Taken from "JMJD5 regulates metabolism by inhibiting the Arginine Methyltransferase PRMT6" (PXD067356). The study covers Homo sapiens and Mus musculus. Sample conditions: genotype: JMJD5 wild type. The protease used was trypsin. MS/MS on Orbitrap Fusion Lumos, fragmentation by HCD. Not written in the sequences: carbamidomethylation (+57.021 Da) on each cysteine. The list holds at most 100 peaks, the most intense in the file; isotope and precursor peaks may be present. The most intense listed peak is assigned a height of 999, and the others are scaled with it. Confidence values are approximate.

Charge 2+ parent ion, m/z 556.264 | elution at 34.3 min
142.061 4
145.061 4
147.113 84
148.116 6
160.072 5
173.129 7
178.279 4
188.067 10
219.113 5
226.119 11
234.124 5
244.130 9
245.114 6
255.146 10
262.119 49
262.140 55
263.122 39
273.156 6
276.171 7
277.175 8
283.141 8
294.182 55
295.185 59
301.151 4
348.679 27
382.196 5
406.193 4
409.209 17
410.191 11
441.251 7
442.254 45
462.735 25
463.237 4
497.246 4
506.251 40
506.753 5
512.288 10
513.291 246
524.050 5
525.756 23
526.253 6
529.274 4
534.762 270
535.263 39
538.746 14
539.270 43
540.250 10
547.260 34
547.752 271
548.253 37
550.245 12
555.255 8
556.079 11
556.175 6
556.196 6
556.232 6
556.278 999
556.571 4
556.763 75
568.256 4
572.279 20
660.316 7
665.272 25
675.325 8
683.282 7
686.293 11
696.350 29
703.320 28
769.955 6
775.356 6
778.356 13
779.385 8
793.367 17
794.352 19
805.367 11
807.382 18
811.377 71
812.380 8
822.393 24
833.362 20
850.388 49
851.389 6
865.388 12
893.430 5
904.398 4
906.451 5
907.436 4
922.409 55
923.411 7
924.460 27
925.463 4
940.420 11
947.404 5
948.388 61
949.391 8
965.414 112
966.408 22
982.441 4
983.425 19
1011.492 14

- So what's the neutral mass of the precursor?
  The calculation (m/z − 1.00728) × 2 returns 1110.513 Da.

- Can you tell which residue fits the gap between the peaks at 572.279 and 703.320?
  Gap 131.041: methionine (M), residue mass 131.040.

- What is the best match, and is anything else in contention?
  (+43.01)-GSIDRMFDK
How sure: probable
Could also be: none

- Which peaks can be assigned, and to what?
  147.113 y1 | 262.140 y2 | 409.209 y3 | 540.250 y4 | 696.350 y5 | 348.679 y5^2 | 811.377 y6 | 406.193 y6^2 | 924.460 y7 | 462.735 y7^2 | 1011.492 y8 | 506.251 y8^2 | 188.067 b2 | 301.151 b3 | 572.279 b5 | 703.320 b6 | 850.388 b7 | 965.414 b8 | 244.130 y2-H2O | 245.114 y2-NH3 | 793.367 y6-H2O | 794.352 y6-NH3 | 906.451 y7-H2O | 907.436 y7-NH3 | 497.246 y8-H2O^2 | 283.141 b3-H2O | 686.293 b6-NH3 | 833.362 b7-NH3 | 947.404 b8-H2O | 948.388 b8-NH3 | 160.072 a2 | 273.156 a3 | 675.325 a6 | 822.393 a7 | 547.260 p-H2O^2 | 547.752 p-NH3^2 | 550.245 int. DRMF | 148.116 y1 isotope | 463.237 y7^2 isotope | 506.753 y8^2 isotope | 548.253 p-NH3^2 isotope | 812.380 y6 isotope | 851.389 b7 isotope | 925.463 y7 isotope | 949.391 b8-NH3 isotope

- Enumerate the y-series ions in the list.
  y1, y2, y3, y4, y5, y6, y7 and y8.